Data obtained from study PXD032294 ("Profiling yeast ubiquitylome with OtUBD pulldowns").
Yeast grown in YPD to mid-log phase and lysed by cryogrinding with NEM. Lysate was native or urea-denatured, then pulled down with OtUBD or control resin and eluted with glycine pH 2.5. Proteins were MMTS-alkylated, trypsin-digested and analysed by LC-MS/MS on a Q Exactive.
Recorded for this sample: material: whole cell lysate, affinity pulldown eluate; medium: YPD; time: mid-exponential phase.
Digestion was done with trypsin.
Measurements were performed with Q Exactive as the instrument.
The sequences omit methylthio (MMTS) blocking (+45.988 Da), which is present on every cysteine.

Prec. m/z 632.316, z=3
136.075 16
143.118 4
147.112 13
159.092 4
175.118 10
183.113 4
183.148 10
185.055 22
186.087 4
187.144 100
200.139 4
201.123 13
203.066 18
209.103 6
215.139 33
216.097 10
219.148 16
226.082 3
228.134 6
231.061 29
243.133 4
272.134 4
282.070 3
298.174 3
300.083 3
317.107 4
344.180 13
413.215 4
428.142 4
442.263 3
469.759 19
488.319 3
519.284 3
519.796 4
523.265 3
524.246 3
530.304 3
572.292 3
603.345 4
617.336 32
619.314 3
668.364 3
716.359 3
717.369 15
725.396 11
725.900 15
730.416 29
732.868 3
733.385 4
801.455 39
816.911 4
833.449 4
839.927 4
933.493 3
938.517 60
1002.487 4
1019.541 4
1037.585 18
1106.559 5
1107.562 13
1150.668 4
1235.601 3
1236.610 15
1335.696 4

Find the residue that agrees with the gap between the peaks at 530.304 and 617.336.
The step is 87.032; serine (S) has residue mass 87.032 and matches it.

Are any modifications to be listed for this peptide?
No, none.

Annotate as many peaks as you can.
y1 +R = 175.118, y4 +LQN = 530.304, y5 +S = 617.336, y6 +I = 730.416, y7 +A = 801.455, y8 +H = 938.517, y8^2 = 469.759, y9 +V = 1037.585, y10 +L = 1150.668, y13^2 +NAN = 725.396, b2 +DD = 231.061, y2-NH3 = 272.134, b3-H2O = 300.083, b4-H2O = 428.142, a2 = 203.066, int. NANL = 413.215, int. ISLQ = 442.263, y13^2 13C = 725.900

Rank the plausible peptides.
DDSQNANLVHAISLQNR
ID confidence: 99%

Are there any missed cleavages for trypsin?
Missed cleavages: none.

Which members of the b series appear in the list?
b2.